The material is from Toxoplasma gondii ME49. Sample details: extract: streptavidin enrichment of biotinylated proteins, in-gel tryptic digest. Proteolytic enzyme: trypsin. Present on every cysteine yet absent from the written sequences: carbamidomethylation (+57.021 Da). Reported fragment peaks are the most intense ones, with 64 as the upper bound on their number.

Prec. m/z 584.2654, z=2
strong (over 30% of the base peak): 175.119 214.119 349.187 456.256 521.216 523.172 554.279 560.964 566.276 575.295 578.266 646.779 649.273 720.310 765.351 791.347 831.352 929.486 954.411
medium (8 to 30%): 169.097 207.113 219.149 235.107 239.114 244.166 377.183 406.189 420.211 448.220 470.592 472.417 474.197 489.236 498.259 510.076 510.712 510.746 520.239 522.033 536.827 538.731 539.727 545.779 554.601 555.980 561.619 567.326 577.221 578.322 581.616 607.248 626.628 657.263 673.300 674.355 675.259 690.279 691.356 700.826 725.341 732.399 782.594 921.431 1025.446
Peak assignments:
175.119 y1 +R
406.189 y3 +AC
521.216 y4 +D
649.273 y5 +Q
720.310 y6 +A
791.347 y7 +A
954.411 y8 +Y
1025.446 y9 +A
214.119 b3 +AAA
377.183 b4 +Y
448.220 b5 +A
349.187 a4
Peptide: AAAYAAQDACR
Estimated confidence: high
Other contenders: none
Chemical formula: C47H74N16O17S; Calculated mass: 1166.5139 Da; Share of listed intensity explained: 29%; Protein match: Uncharacterized protein (TGME49_255300, S8F6K4); Protein's organism: Toxoplasma gondii; Measured neutral mass: 1166.516 Da